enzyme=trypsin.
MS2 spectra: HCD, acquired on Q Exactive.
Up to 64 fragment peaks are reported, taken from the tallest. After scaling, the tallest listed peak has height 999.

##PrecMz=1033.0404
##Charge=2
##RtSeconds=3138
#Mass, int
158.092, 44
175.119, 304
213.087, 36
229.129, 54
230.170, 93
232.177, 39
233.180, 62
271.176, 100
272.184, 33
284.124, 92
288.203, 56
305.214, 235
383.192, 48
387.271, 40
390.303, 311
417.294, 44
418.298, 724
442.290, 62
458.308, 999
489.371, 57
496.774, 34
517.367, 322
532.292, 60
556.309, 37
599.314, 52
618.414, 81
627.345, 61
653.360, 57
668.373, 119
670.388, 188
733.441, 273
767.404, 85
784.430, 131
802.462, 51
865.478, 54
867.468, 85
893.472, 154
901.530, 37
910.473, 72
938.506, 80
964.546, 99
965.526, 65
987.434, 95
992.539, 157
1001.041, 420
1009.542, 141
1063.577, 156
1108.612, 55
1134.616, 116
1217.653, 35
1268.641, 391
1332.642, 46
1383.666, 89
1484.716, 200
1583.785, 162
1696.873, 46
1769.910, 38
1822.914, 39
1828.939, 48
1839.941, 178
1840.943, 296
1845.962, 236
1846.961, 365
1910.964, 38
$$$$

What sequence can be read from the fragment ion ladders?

The precursor, m/z 1033.0404 with charge state 2+, has neutral mass 2064.066 Da.

y-ion ladder, read starting at the C-terminus, from H2O plus a proton (19.018):
y1 175.119: +156.101 = R
y2 288.203: +113.084 = L/I
y3 387.271: +99.068 = V
y4 458.308: +71.037 = A
y6 670.388: +212.080 = a gap (could be D + P, in either order)
y7 784.430: +114.042 = N
y? 1332.642: +548.212 = a gap that this step does not resolve
Step from the last y ion to MH+: 732.43 = a gap that this step does not resolve

b ladder, starting at 1.007 for a proton, read from the N-terminus:
b1 418.298: +417.291 = L/I with the terminal +304.21
b2 517.367: +99.069 = V
b3 618.414: +101.047 = T
b4 733.441: +115.027 = D
b5 893.472: +160.031 = C(+57.02)
b6 992.539: +99.067 = V
b7 1063.577: +71.038 = A
b8 1134.616: +71.039 = A

Joining the ladders at b 1134.616 and y 784.430: 147.03 = M(+15.99)

Putting the steps together: [TMTpro]-LVTDC[Carbamidomethyl]VAAM[Oxidation]N(212.080 Da)AVLR. This is not a full sequence. L = Leu or Ile.

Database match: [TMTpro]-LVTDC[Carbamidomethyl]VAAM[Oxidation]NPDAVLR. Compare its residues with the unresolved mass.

The gap of 212.080 is PD, calculated 212.080.
Its calculated mass is 2064.067 Da, and the precursor gives 2064.066.

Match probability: 99%
Identified fragments:
  158.092 y1-NH3
  175.119 y1
  213.087 int. PD
  271.176 y2-NH3
  284.124 int. PDA
  288.203 y2
  305.214 intact tag
  383.192 int. PDAV
  387.271 y3
  390.303 a1
  418.298 b1
  458.308 y4
  489.371 a2
  517.367 b2
  556.309 y5-NH3
  618.414 b3
  653.360 y6-NH3
  670.388 y6
  733.441 b4
  767.404 y7-NH3
  784.430 y7
  865.478 a5
  867.468 y8-CH4SO
  893.472 b5
  938.506 y9-CH4SO
  964.546 a6
  992.539 b6
  1001.041 prec-CH4SO++
  1009.542 y10-CH4SO
  1063.577 b7
  1108.612 y11-CH4SO
  1134.616 b8
  1217.653 b9-CH4SO
  1268.641 y12-CH4SO
  1332.642 y12
  1383.666 y13-CH4SO
  1484.716 y14-CH4SO
  1583.785 y15-CH4SO